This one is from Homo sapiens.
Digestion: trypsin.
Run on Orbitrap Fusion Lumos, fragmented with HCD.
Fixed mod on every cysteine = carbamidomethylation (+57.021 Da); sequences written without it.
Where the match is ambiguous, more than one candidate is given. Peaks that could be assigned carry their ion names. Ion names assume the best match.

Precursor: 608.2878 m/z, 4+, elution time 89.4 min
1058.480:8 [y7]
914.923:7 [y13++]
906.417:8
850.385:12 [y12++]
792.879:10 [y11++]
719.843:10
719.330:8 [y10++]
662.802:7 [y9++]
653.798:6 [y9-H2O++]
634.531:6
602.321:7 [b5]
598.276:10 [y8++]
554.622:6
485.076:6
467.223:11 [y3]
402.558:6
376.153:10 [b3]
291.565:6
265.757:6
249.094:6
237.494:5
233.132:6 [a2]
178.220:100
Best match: M[+15.9949]LDLLEDFLEHEGYK[+114.0429]YER (high, 99%)
PTMs: oxidation on M1 and a diglycine remnant of ubiquitin on K15
Calculated mass: 2429.1209 Da
Bond coverage: 9 of 17
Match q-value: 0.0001
Source protein: Chromodomain-helicase-DNA-binding protein 4 (CHD4, Q14839)
Residues: 1078-1095
Neutral mass: 2429.122 Da
Residues the ladder does not order: M1-D3, E12-K15, Y16-R18